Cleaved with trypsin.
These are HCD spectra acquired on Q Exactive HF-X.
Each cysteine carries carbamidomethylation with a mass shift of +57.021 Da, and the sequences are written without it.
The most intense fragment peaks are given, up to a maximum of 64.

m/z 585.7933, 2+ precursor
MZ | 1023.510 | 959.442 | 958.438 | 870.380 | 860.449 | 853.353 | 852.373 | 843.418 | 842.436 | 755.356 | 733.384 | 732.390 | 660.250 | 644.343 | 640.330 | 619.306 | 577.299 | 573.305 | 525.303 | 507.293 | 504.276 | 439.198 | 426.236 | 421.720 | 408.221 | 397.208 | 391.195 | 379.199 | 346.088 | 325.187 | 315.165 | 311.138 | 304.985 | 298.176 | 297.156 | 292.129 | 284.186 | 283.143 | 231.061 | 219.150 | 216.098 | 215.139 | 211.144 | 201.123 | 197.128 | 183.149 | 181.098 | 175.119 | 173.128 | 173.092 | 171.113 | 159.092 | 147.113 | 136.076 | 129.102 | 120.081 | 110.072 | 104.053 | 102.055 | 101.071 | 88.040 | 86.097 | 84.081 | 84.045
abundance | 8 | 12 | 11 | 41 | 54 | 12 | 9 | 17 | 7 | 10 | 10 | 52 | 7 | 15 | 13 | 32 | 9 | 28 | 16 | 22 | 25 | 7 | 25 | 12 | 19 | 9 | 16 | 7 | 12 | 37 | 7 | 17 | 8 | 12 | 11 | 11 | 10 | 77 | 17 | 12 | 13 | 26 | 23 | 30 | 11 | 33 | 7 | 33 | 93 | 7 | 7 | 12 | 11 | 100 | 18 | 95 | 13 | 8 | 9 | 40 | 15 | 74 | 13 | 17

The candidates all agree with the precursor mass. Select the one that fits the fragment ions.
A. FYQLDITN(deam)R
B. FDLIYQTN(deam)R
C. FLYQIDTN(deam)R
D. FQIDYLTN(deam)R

(A)
Match counts for b and y ions: 9 for A, 3 for B, 4 for C and 4 for D.

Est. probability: 98%
Ions assigned: imm. Q-NH3 (84.045) | imm. L/I (86.097) | imm. D (88.040) | imm. Q (101.071) | imm. F (120.081) | imm. Y (136.076) | y1 (175.119) | int(IT-H2O) (197.128) | int(IT) (215.139) | a2 (283.143) | int(YQ) (292.129) | b2 (311.138) | y3 (391.195) | y7-H2O++ (421.720) | b3 (439.198) | y4 (504.276) | y5 (619.306) | y6 (732.390) | y7-H2O (842.436) | y7-NH3 (843.418) | y7 (860.449) | y8 (1023.510)